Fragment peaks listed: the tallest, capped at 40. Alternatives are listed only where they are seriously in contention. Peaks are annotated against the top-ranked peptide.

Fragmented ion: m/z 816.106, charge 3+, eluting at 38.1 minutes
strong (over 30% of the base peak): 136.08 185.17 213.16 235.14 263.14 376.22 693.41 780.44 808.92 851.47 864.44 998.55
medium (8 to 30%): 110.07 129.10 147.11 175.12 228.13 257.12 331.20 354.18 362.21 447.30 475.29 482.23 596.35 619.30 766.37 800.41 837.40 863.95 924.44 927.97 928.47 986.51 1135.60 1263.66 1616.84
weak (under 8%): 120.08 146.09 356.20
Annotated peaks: 110.07 (Imm-H), 120.08 (Imm-F), 136.08 (Imm-Y), 175.12 (y1+), 185.17 (a2+), 213.16 (b2+), 228.13 (int. VQ), 235.14 (int. VY-CO), 257.12 (int. QQ), 263.14 (int. VY), 354.18 (int. QQP), 356.20 (int. VQQ), 362.21 (int. VYV), 376.22 (b3+), 447.30 (a4+), 475.29 (b4+), 596.35 (y5+), 619.30 (int. PGAQQH), 693.41 (y6+), 780.44 (y7+), 800.41 (y15-NH3++), 808.92 (y15++), 851.47 (y8+), 863.95 (y16-H2O++), 864.44 (y16-NH3++), 927.97 (y17-H2O++), 928.47 (y17-NH3++), 986.51 (y18++), 998.55 (y9+), 1135.60 (y10+), 1263.66 (y11+), 1616.84 (y15+)
Suggested sequence: LVYVVQQPGAQQHFASPPPQVR
Reliability: 0.99
Modified residues: none
Matched intensity: 92%
Bond coverage: 12 of 21
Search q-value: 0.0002
Precursor neutral mass: 2445.296 Da
Stretches of unproven order: L1-V2, V5-Q7, P8-Q11, P18-V21

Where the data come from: The origin of the sample is Triticum aestivum. Sample conditions: material: protoplasts; genotype: transient expression of TaSGT1-GFP; treatment: bait TaSGT1-GFP; time: 16 h after transfection; extract: immunoprecipitation eluate. The enzyme used for digestion was trypsin. Frag. method: HCD.